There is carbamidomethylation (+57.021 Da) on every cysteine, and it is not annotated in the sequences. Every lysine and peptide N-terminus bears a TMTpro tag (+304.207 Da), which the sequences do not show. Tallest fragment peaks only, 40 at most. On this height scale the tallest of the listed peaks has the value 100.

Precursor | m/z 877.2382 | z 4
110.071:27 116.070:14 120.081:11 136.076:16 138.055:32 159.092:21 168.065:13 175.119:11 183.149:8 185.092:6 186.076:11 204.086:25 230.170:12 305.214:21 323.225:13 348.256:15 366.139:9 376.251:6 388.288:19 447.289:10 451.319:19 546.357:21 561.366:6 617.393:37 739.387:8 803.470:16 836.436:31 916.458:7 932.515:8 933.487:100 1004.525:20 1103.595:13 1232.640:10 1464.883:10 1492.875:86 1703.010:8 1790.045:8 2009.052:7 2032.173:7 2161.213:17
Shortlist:
- AAVAWEAGKPLSIEEIEVAPPQAHEVR (0.99)
Elemental formula: C146[13C]14H255N37[15N]4O46; Calculated monoisotopic mass: 3504.9226 Da; Matched intensity: 71%; Bonds covered: 18 of 26; Neutral mass: 3504.924 Da
Peak identities: 175.119 [y1]; 739.387 [y6]; 836.436 [y7]; 933.487 [y8]; 1004.525 [y9]; 1103.595 [y10]; 1232.640 [y11]; 376.251 [b1]; 447.289 [b2]; 546.357 [b3]; 617.393 [b4]; 803.470 [b5]; 932.515 [b6]; 1492.875 [b9]; 1703.010 [b11]; 1790.045 [b12]; 2032.173 [b14]; 2161.213 [b15]; 916.458 [y8-NH3]; 348.256 [a1]; 1464.883 [a9]; 561.366 [int AGK]; 110.071 [H immonium]; 159.092 [W immonium]; 305.214 [intact tag]

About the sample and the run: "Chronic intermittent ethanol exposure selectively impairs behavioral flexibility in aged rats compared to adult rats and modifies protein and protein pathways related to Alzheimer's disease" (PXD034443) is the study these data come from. Origin (species): Rattus norvegicus. Recorded for this sample: material: hippocampus; time: aged (70 weeks old at start); extract: phosphopeptide enrichment; tmt mix: ethanol gavage and water gavage rats; fraction: 5. The digesting enzyme was trypsin. Spectrometer: Q Exactive HF.